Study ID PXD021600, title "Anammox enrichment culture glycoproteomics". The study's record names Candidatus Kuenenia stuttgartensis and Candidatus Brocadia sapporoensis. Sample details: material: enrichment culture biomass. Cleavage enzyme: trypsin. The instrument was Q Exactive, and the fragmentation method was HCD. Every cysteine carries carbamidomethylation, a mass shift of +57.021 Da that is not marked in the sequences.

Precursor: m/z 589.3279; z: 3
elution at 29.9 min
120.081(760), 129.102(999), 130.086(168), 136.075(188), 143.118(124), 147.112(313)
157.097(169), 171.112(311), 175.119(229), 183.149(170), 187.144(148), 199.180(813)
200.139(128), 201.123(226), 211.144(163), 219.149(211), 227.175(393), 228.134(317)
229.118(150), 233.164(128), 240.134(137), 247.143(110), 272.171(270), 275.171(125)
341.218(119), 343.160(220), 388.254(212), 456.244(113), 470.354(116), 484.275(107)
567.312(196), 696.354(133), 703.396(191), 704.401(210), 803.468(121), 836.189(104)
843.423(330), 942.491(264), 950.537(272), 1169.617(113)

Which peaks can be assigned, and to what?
{"y(1)-H2O": 129.10, "imm F": 120.08, "y(6)": 843.42, "y(1)": 147.11, "b(2)": 171.11, "y(7)": 942.49, "int(DLN)": 343.16, "y(4)": 567.31, "imm Y": 136.08, "y(1)-NH3": 130.09, "y(5)": 696.35, "a(2)": 143.12, "int(LNI)": 341.22, "y(9)": 1169.62, "int(DLNI)": 456.24, "b(5)": 484.28}

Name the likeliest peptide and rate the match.
  IGVVDLNIVFEKYEK 0.99

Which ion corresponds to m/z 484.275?
The signal at m/z 484.275 corresponds to b(5), namely the first 5 residues (IGVVD), charge 1+.